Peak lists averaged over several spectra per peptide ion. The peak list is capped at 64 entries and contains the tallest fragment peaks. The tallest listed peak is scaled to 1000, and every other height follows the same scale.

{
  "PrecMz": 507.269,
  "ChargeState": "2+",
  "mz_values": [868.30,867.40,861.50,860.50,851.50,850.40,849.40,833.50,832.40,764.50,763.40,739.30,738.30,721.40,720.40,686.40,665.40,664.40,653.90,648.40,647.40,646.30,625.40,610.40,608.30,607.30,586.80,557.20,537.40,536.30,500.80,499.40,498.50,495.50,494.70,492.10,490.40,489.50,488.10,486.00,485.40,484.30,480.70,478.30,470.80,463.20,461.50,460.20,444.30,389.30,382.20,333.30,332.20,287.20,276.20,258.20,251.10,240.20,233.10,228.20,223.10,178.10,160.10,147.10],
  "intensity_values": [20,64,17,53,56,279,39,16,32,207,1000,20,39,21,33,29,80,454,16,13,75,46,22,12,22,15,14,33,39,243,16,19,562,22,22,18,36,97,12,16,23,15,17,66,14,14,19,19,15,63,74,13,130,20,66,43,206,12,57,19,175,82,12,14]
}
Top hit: YSVQFLEK
Probability correct: 99%
Molecular formula: C48H72N10O14
Monoisotopic mass: 1012.5229 Da
Bond coverage: 6 of 7
Taxon: Schizosaccharomyces pombe
Fragment assignments:
- 223.10: a2
- 233.10: b2-H2O
- 251.10: b2
- 258.20: y2-H2O
- 276.20: y2
- 332.20: b3-H2O
- 382.20: y6^2+
- 389.30: y3
- 478.30: b4
- 498.50: prec-H2O^2+
- 536.30: y4
- 537.40: y4 isotope
- 608.30: b5-NH3
- 625.40: b5
- 646.30: y5-H2O
- 647.40: y5-NH3
- 648.40: y5-NH3 isotope
- 664.40: y5
- 665.40: y5 isotope
- 720.40: b6-H2O
- 738.30: b6
- 739.30: b6 isotope
- 763.40: y6
- 764.50: y6 isotope
- 832.40: y7-H2O
- 849.40: b7-H2O
- 850.40: y7 or b7-NH3
- 867.40: b7
- 868.30: b7 isotope

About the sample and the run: The sample analysed here came from Schizosaccharomyces pombe. Note that fragmentation was by CID. Fragment masses are of low resolution, good to about 0.5 m/z.